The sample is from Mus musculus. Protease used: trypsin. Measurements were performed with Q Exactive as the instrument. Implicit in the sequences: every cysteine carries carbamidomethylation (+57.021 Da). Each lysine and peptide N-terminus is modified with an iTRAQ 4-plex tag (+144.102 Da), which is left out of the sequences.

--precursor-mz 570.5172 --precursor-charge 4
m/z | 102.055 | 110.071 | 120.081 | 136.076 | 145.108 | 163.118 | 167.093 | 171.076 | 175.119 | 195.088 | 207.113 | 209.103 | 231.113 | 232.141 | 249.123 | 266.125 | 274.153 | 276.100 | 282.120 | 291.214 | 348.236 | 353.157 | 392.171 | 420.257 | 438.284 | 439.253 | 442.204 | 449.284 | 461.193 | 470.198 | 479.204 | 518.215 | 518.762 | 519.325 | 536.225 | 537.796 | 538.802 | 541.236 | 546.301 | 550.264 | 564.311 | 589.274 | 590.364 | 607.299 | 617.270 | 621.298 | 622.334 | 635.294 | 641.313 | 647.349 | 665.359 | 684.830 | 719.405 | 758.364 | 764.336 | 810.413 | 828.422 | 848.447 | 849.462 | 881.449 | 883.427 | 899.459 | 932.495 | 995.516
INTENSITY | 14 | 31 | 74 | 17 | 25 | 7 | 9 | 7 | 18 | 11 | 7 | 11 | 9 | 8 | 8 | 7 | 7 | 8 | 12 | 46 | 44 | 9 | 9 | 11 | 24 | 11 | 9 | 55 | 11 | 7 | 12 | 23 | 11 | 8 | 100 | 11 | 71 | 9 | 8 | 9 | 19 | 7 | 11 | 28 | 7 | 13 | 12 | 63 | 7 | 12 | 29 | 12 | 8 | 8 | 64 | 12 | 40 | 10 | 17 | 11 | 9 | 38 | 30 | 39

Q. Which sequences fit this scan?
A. SCSGVEFSTSGHAYTDTGK
P(correct): 0.99
Not ruled out: nothing close

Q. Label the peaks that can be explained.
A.
- 102.055: imm(E)
- 110.071: imm(H)
- 120.081: imm(F)
- 136.076: imm(Y)
- 145.108: intact tag
- 167.093: internal GH-CO
- 195.088: internal GH
- 209.103: internal HA
- 232.141: b1
- 266.125: internal GHA
- 282.120: internal SGH
- 291.214: y1
- 348.236: y2
- 353.157: internal SGHA
- 392.171: b2
- 449.284: y3
- 461.193: b3-H2O
- 479.204: b3
- 518.215: b4-H2O
- 518.762: y8++
- 536.225: b4
- 546.301: y4-H2O
- 564.311: y4
- 607.299: a5
- 635.294: b5
- 641.313: y11++
- 647.349: y5-H2O
- 665.359: y5
- 684.830: y12++
- 758.364: y13++
- 764.336: b6
- 810.413: y6-H2O
- 828.422: y6
- 881.449: y7-H2O
- 899.459: y7